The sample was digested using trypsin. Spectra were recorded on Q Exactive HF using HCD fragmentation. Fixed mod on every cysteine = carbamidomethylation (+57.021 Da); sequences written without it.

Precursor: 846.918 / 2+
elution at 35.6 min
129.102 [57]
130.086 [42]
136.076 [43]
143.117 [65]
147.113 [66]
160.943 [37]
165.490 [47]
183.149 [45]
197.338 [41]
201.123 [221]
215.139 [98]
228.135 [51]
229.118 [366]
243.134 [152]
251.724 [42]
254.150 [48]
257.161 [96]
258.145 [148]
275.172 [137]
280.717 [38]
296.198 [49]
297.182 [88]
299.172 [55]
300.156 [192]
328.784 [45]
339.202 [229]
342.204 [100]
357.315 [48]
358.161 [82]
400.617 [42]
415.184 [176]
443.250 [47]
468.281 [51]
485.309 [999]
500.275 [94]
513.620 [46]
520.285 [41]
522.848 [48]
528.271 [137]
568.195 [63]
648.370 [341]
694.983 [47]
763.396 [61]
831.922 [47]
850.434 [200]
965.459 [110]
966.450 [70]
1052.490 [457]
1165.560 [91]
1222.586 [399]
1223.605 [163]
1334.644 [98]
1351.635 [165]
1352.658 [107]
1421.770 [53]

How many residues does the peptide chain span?
The peptide is 15 residues long.

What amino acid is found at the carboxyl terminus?
K (lysine).

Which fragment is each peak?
{"485.31": "y4", "1052.49": "y9", "1222.59": "y11", "229.12": "b2", "648.37": "y5", "339.20": "int(PLQ)", "201.12": "a2", "850.43": "y7", "300.16": "int(IEG)", "415.18": "int(DIEG)", "1351.64": "y12", "243.13": "int(IE)", "258.15": "y2-NH3", "528.27": "b5", "275.17": "y2", "965.46": "y8", "342.20": "b3", "215.14": "int(IE-CO)", "257.16": "y2-H2O", "500.28": "a5", "1165.56": "y10", "358.16": "int(DIE)", "147.11": "y1", "763.40": "y6", "129.10": "y1-H2O", "468.28": "y4-NH3", "136.08": "imm Y", "130.09": "y1-NH3"}

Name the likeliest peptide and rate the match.
IDIEGLSDSDYPLQK (confidence 99%)

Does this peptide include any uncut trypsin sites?
Zero missed sites.

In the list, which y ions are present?
y1, y2, y4, y5, y6, y7, y8, y9, y10, y11 and y12.